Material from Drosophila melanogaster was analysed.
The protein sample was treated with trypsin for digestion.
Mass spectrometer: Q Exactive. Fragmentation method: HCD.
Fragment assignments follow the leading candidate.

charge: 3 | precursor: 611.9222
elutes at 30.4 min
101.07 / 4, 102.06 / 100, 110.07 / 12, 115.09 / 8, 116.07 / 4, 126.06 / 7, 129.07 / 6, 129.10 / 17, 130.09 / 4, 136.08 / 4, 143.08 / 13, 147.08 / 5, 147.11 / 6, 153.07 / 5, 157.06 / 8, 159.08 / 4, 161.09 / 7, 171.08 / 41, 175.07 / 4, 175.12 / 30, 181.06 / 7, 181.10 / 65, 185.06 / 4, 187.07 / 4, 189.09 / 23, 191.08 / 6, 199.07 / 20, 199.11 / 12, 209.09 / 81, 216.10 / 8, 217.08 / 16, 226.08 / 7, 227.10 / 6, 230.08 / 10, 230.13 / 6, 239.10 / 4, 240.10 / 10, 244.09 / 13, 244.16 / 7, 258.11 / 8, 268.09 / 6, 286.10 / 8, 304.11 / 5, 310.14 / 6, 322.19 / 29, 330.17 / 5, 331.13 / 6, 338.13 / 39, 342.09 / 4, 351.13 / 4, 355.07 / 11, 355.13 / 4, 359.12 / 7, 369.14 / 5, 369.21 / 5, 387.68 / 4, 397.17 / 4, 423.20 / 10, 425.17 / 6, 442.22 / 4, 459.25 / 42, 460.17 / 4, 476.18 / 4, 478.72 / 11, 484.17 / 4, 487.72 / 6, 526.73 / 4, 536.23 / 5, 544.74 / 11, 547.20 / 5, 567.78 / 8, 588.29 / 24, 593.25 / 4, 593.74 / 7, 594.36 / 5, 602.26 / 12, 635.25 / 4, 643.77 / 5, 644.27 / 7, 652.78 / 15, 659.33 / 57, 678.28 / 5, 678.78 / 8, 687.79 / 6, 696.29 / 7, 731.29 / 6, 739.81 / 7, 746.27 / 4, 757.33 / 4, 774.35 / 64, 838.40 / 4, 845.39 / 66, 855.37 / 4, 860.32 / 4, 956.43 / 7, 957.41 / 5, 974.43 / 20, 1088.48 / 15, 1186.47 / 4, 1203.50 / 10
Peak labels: {"175.12": "y1", "322.19": "y2", "459.25": "y3", "230.13": "y3++", "588.29": "y4", "659.33": "y5", "330.17": "y5++", "774.35": "y6", "387.68": "y6++", "845.39": "y7", "423.20": "y7++", "974.43": "y8", "487.72": "y8++", "1088.48": "y9", "544.74": "y9++", "1203.50": "y10", "602.26": "y10++", "652.78": "y11++", "696.29": "y12++", "739.81": "y13++", "227.10": "b2", "860.32": "b8", "442.22": "y3-NH3", "757.33": "y6-NH3", "957.41": "y8-NH3", "478.72": "y8-H2O++", "536.23": "y9-NH3++", "1186.47": "y10-NH3", "593.25": "y10-H2O++", "593.74": "y10-NH3++", "643.77": "y11-H2O++", "644.27": "y11-NH3++", "731.29": "y13-NH3++", "209.09": "b2-H2O", "338.13": "b3-H2O", "102.06": "a1", "199.11": "a2", "147.08": "internal SS-CO", "157.06": "internal SS-H2O", "159.08": "internal AD-CO", "161.09": "internal ST-CO", "171.08": "internal ST-H2O", "175.07": "internal SS", "187.07": "internal AD", "189.09": "internal ST", "199.07": "internal ES-H2O", "216.10": "internal NE-CO", "217.08": "internal ES", "226.08": "internal NE-H2O", "230.08": "internal DN", "244.09": "internal NE", "258.11": "internal ADA", "286.10": "internal ESS-H2O", "304.11": "internal ESS", "331.13": "internal TDN", "359.12": "internal DNE", "460.17": "internal TDNE", "110.07": "immonium H"}
Matches: {"EPESSTDNEADAEHFR": 0.99}
PTMs: none
Backbone bonds with an ion: 14 of 15
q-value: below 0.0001
Observed mass: 1832.745 Da
Order taken from the database: E1-P2